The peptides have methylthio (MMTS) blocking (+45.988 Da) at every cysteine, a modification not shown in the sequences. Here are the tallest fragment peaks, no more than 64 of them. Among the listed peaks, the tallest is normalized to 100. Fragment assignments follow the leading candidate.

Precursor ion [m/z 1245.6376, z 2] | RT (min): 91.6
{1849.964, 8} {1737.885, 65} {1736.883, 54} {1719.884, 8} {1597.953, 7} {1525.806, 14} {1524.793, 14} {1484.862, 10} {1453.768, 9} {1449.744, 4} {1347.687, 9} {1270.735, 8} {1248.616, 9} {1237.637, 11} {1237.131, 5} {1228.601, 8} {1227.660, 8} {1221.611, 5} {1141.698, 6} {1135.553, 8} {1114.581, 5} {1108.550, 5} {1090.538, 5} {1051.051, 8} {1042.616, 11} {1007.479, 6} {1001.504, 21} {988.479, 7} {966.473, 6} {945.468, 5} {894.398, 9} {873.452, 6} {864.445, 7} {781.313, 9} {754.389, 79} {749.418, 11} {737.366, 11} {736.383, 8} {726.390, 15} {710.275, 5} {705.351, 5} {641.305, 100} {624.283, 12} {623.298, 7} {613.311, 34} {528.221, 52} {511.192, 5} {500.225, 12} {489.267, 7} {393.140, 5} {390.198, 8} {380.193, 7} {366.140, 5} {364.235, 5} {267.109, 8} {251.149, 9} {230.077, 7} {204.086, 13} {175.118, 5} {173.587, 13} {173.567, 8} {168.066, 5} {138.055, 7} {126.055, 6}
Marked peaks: 390.198 = y3, 489.267 = y4, 749.418 = y6, 864.445 = y7, 1001.504 = y8, 1114.581 = y9, 1227.660 = y10, 1453.768 = y12, 1524.793 = y13, 1736.883 = y15, 1849.964 = y16, 528.221 = b4, 641.305 = b5, 754.389 = b6, 966.473 = b8, 1051.051 = b18++, 511.192 = b4-NH3, 623.298 = b5-H2O, 624.283 = b5-NH3, 736.383 = b6-H2O, 737.366 = b6-NH3, 500.225 = a4, 613.311 = a5, 726.390 = a6, 1237.131 = prec-NH3++, 251.149 = HL internal, 267.109 = EH internal, 364.235 = HLI internal, 380.193 = EHL internal, 705.351 = PELIHD internal, 1237.637 = prec-NH3++ isotope, 1525.806 = y13 isotope, 1737.885 = y15 isotope
First choice: NFEHLIPDAPELIHDFLVNEK
ID confidence: 0.99
Modified residues: none
Chemical formula: C115H172N28O34
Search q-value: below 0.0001
From protein: Coatomer subunit beta (Copb1, Q9JIF7)
Protein positions: 165-185
Taxon: Mus musculus
Measured neutral mass: 2489.261 Da

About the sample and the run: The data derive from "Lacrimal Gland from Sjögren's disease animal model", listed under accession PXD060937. Taxon: Mus musculus. Lacrimal glands lysed in 8 M urea buffer, sonicated; 200 µg protein digested with trypsin/Lys-C on S-Trap; nanoLC (C18, 120 min gradient) on Orbitrap Fusion, DDA top-20 HCD, label-free quantitation. Conditions of this sample: material: lacrimal gland; strain: NOR/LtJ (NOD-derived); health: Sjögren's disease model (dry eye); time: 38 weeks of age; extract: urea lysate, S-Trap tryptic digest. Digest: trypsin. How were the spectra acquired? On Orbitrap Fusion ETD, using HCD.